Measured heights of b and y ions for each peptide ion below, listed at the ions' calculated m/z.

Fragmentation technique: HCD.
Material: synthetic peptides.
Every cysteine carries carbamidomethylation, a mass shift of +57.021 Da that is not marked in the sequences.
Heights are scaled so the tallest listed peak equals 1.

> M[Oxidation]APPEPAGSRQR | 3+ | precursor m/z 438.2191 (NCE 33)
547.79,1.00 y10²⁺
499.26,0.96 y9²⁺
386.21,0.49 y7²⁺
771.42,0.10 y7
219.08,0.10 b2
450.74,0.08 y8²⁺
583.31,0.07 y11²⁺
175.12,0.05 y1
997.52,0.03 y9
900.46,0.02 y8
316.13,0.02 b3
603.33,0.01 y5
303.18,0.01 y2
674.37,0.01 y6

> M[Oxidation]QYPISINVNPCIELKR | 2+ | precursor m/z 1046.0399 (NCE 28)
439.16,1.00 b3
826.96,0.61 y14²⁺
276.10,0.59 b2
915.51,0.46 y7
908.49,0.45 y15²⁺
1242.66,0.40 y10
1029.55,0.38 y8
1652.92,0.33 y14
1442.78,0.27 y12
175.12,0.17 y1
649.30,0.12 b5
1128.62,0.10 y9
1355.75,0.10 y11
545.34,0.10 y4
849.42,0.08 b7
818.46,0.07 y6
1062.53,0.07 b9
416.30,0.06 y3
721.89,0.06 y12²⁺
1176.57,0.03 b10
303.21,0.03 y2

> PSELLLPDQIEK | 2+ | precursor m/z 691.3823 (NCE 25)
729.38,1.00 y6
427.22,0.52 b4
842.46,0.52 y7
540.30,0.52 b5
653.39,0.42 b6
314.13,0.35 b3
955.55,0.29 y8
185.09,0.18 b2
1068.63,0.10 y9
1197.67,0.08 y10
1284.70,0.08 y11
517.30,0.07 y4
147.11,0.06 y1
276.16,0.05 y2
632.33,0.03 y5
389.24,0.02 y3
865.47,0.02 b8
1235.65,0.02 b11
1106.61,0.01 b10
993.53,0.01 b9
599.34,0.01 y10²⁺
750.44,0.01 b7
642.86,0.01 y11²⁺
534.82,0.01 y9²⁺
365.19,0.01 y6²⁺
421.73,0.01 y7²⁺

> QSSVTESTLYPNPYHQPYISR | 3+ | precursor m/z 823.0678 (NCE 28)
686.34,1.00 y11²⁺
1033.50,0.66 y17²⁺
767.88,0.56 y12²⁺
918.46,0.50 y15²⁺
1371.68,0.46 y11
635.35,0.34 y5
580.80,0.33 y9²⁺
216.10,0.33 b2
982.98,0.31 y16²⁺
1126.55,0.27 y19²⁺
1160.58,0.24 y9
900.47,0.23 y7
824.42,0.23 y13²⁺
874.94,0.21 y14²⁺
763.41,0.16 y6
303.13,0.11 b3
175.12,0.11 y1
637.82,0.10 y10²⁺
1083.04,0.10 y18²⁺
1170.07,0.07 y20²⁺
1274.63,0.06 y10
1534.74,0.06 y12
532.27,0.06 y8²⁺
450.74,0.06 y7²⁺
262.15,0.05 y2
402.20,0.05 b4